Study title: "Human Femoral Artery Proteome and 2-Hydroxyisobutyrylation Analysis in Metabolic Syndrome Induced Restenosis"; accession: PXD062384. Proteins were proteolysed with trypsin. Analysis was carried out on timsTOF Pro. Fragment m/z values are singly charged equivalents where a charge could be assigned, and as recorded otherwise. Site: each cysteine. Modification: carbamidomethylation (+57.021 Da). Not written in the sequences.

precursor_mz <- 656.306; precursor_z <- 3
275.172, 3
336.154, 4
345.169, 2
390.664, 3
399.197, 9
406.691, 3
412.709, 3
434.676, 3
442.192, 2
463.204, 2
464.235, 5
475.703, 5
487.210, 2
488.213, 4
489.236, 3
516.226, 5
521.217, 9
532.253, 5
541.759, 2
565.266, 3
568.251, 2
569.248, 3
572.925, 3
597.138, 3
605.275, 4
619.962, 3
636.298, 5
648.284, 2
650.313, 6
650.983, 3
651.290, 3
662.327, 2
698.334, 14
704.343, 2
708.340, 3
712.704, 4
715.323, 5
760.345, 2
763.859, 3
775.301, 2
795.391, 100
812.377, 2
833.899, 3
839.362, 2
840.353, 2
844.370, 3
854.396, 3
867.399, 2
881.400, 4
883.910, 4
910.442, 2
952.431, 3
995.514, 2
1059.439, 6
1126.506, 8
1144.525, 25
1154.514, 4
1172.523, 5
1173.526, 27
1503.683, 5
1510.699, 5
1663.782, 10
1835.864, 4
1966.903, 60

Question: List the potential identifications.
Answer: MATHQKDCSLPYATESK (prob. 99%)

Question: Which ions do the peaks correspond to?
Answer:
- 336.154: internal YAT
- 406.691: b7^2+
- 464.235: y4
- 521.217: b9-H2O^2+
- 569.248: b5
- 650.313: parent-H2O^3+
- 698.334: y6
- 763.859: y13^2+
- 795.391: y7
- 812.377: b7
- 867.399: b15^2+
- 995.514: y9
- 1059.439: b9
- 1144.525: a10
- 1154.514: b10-H2O
- 1172.523: b10
- 1503.683: b13
- 1663.782: y14
- 1835.864: y16
- 1966.903: parent

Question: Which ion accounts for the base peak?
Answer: Identity of m/z 795.391: y7 - the last 7 residues (PYATESK), charge 1+.

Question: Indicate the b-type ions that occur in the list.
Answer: b5, b7, b9, b10, b13 and b15.

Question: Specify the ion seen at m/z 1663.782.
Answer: m/z 1663.782 is labelled y14, which refers to the last 14 residues (HQKDCSLPYATESK), charge 1+.